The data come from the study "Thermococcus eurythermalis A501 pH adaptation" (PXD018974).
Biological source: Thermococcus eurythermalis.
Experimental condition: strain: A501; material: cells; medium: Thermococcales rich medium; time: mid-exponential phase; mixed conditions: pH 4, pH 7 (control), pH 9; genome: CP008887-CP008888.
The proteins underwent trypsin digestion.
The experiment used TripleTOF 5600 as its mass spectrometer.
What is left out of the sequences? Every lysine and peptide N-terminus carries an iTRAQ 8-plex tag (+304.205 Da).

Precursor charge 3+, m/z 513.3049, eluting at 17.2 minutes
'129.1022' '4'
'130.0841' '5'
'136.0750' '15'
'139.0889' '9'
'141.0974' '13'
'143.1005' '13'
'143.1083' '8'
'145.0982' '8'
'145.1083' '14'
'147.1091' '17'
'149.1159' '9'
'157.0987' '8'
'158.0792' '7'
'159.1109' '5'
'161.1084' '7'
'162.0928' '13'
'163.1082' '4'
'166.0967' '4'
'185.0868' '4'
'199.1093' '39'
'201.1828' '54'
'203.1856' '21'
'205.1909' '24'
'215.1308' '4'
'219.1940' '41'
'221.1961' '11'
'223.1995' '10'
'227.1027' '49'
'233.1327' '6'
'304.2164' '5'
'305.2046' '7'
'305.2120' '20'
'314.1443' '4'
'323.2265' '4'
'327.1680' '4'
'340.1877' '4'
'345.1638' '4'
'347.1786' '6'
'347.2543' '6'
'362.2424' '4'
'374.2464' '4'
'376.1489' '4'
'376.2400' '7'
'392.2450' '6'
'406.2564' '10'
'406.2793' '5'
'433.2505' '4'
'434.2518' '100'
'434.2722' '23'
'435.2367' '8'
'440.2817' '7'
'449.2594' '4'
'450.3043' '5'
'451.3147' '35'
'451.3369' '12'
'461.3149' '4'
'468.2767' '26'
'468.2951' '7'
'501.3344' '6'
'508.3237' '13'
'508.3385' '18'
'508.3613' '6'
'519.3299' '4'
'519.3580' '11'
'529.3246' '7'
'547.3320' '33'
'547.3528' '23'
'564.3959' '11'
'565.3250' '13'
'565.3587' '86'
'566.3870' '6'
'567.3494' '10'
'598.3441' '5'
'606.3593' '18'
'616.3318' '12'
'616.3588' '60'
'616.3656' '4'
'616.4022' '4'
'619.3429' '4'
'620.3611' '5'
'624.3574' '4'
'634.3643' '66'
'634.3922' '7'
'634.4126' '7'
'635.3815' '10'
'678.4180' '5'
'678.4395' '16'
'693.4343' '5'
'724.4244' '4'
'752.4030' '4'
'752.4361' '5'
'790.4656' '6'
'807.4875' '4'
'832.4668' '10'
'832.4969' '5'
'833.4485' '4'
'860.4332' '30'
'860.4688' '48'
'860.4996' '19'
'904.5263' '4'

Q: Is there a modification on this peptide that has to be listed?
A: No, none to report.

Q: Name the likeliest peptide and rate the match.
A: ELSPEIGGK 99%

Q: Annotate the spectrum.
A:
305.2120	cleaved tag
340.1877	internal PEI
406.2564	a1
434.2518	b1
451.3147	y1
508.3385	y2
519.3299	a2
529.3246	b2-18
547.3320	b2
547.3528	y3-18
565.3587	y3
606.3593	a3
616.3588	b3-18
634.3643	b3
678.4395	y4
790.4656	y5-17
807.4875	y5
832.4668	a5
860.4688	b5
904.5263	y6

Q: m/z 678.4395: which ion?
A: The peak at m/z 678.4395 belongs to y4, i.e. the last 4 residues (IGGK), charge 1+.